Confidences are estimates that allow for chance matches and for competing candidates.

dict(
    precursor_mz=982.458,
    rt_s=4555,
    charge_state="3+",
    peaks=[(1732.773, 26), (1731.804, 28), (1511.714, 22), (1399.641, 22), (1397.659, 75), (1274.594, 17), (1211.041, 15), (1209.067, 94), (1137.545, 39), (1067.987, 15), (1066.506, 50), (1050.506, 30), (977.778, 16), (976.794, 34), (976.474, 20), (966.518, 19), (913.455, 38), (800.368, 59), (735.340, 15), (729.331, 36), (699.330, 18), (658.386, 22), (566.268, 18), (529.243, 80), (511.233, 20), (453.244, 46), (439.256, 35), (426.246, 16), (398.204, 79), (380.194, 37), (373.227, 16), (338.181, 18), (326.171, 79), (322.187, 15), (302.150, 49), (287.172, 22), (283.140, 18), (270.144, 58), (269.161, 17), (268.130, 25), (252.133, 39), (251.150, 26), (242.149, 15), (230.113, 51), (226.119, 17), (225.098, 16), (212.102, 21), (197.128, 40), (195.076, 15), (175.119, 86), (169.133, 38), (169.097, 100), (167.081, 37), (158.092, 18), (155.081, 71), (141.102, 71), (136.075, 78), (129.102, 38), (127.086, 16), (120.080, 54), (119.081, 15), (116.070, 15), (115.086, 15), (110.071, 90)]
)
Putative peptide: PATQMPSTPGFVGYNPYSHLAYNNYR (prob. 99%)
Modified residues: none
Molecular formula: C134H189N35O39S
Backbone bonds with an ion: 16 of 25
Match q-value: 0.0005
Protein: SWI/SNF-related matrix-associated actin-dependent regulator of chromatin subfamily E member 1 (SMARCE1, Q969G3)
Observed mass: 2944.352 Da
Peak assignments: 110.071 = imm H, 120.080 = imm F, 127.086 = int(PG-CO), 136.075 = imm Y, 141.102 = a2, 155.081 = int(PG), 158.092 = y1-NH3, 169.097 = b2, 175.119 = y1, 212.102 = int(NP), 225.098 = int(SH), 230.113 = int(TQ), 242.149 = a3, 251.150 = int(HL), 252.133 = b3-H2O, 270.144 = b3, 302.150 = int(PGF), 322.187 = int(HLA), 338.181 = y2, 380.194 = b4-H2O, 398.204 = b4, 511.233 = b5-H2O, 529.243 = b5, 566.268 = y4, 699.330 = y11 2+, 729.331 = y5, 800.368 = y6, 913.455 = y7, 976.794 = p-NH3 3+, 1050.506 = y8, 1066.506 = y18 2+, 1137.545 = y9, 1209.067 = y21 2+, 1274.594 = y22 2+, 1397.659 = y11, 1511.714 = y12, 1731.804 = y14

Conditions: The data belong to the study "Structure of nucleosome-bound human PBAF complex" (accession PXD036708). Material from Homo sapiens was analysed. Conditions of this sample: strain: Expi293F; material: purified recombinant PBAF complex bound to acetylated nucleosome; treatment: DSS cross-linking with ADP-BeF3. The sample was digested using trypsin. Which instrument and fragmentation? Q Exactive and HCD.